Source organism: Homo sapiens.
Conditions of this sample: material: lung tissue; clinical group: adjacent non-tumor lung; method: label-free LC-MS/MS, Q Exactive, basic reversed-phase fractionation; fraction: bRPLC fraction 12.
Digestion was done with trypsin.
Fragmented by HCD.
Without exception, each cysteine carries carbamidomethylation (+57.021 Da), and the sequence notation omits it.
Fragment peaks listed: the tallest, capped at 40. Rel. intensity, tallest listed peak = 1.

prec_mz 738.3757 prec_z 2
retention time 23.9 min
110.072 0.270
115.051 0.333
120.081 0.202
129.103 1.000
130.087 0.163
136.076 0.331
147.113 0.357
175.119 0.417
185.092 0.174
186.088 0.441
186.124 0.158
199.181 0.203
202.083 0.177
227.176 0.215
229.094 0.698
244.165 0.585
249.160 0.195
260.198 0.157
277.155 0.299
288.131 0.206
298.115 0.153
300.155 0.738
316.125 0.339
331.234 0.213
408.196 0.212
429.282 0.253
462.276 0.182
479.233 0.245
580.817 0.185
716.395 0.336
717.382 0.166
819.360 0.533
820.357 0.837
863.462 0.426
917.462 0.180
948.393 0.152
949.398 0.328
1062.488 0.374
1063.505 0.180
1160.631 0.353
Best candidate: [+43.0058]-ANSPSLFGTEGKPK (99%)
PTMs: carbamylation on the N-terminus; Formula: C64H102N18O22; Theoretical neutral mass: 1474.7416 Da; Mass error: -3.2 ppm
Annotated peaks: b1+ (115.051) | imm F (120.081) | y1-H2O+ (129.103) | y1-NH3+ (130.087) | y1+ (147.113) | b2+ (229.094) | y2+ (244.165) | a3+ (288.131) | b3-H2O+ (298.115) | b3+ (316.125) | y4+ (429.282) | y11++ (580.817) | y7+ (716.395) | y8+ (863.462) | y11+ (1160.631)